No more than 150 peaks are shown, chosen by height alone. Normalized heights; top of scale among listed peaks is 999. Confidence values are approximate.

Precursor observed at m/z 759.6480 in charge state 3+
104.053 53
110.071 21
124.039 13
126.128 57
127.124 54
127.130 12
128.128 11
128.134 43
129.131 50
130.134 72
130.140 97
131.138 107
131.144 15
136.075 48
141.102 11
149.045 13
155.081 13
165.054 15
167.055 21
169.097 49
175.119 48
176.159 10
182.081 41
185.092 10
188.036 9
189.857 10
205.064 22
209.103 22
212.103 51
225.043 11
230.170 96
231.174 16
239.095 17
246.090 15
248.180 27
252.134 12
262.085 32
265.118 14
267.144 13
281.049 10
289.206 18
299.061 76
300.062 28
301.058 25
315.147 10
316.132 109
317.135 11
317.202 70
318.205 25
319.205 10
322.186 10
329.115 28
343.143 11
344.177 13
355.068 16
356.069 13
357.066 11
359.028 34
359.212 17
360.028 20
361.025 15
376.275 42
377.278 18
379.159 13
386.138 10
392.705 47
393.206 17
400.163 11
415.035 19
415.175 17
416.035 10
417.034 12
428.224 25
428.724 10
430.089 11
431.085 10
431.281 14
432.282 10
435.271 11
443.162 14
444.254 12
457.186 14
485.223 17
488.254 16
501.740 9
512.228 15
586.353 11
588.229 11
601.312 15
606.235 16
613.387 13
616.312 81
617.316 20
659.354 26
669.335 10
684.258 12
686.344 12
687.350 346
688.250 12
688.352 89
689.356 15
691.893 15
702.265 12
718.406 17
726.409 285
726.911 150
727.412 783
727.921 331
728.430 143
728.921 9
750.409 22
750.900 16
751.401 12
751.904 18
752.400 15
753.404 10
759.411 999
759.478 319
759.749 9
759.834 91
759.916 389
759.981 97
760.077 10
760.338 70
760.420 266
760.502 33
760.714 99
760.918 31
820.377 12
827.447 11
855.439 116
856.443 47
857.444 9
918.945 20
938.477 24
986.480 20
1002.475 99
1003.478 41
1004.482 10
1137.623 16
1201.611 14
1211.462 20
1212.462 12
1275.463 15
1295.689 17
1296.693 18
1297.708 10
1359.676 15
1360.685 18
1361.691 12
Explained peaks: 182.081 (y1), 329.115 (y2), 386.138 (y3), 443.162 (y4), 1275.463 (y14), 359.212 (b1), 488.254 (b2), 616.312 (b4), 687.350 (b5), 855.439 (b7), 1002.475 (b8), 265.118 (y2-CH4SO), 379.159 (y4-CH4SO), 1211.462 (y14-CH4SO), 669.335 (b5-H2O), 938.477 (b8-CH4SO), 659.354 (a5), 827.447 (a7), 212.103 (int. PGG), 246.090 (int. GGM), 262.085 (int. GGM[Oxidation]), 316.132 (int. PAM[Oxidation]), 343.143 (int. PGGM), 400.163 (int. PGGMG), 457.186 (int. PGGMGG), 104.053 (imm M), 136.075 (imm Y), 230.170 (whole tag), 126.128 (reporter), 127.124 (reporter), 127.130 (reporter), 128.128 (reporter), 128.134 (reporter), 129.131 (reporter), 130.134 (reporter), 130.140 (reporter), 131.138 (reporter), 131.144 (reporter), 231.174 (whole tag iso1), 317.135 (int. PAM[Oxidation] iso1), 617.316 (b4 iso1), 688.352 (b5 iso1), 689.356 (b5 iso2), 856.443 (b7 iso1), 857.444 (b7 iso2), 1003.478 (b8 iso1), 1004.482 (b8 iso2), 1212.462 (y14-CH4SO iso1)
Best candidate: [TMT6plex]-EEGAAPAM[Oxidation]PGGMGGMGGMGGM[Oxidation]Y
Estimated confidence: 95%
Mods: a TMT 6/10/11-plex tag on the N-terminus, oxidation on M8 and oxidation on M21; Formula: C89[13C]4H146N23[15N]O32S5; Calculated monoisotopic mass: 2275.9243 Da; Explained intensity: 27%; Bonds covered: 10 of 21; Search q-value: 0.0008; From protein: Chaperonin GroEL (groL, A0A6P1ZMB9); Protein positions: 527-548; Taxon: Oceanidesulfovibrio marinus; Observed mass: 2275.922 Da

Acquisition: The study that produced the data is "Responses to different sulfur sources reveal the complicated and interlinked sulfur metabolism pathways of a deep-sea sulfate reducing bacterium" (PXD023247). Sample origin: Oceanidesulfovibrio marinus. Sample details: run type: fraction series; strain: CS1; material: cells. Digestion of the proteins employed trypsin. Peptides were fragmented with HCD and the spectra were recorded on Q Exactive Plus.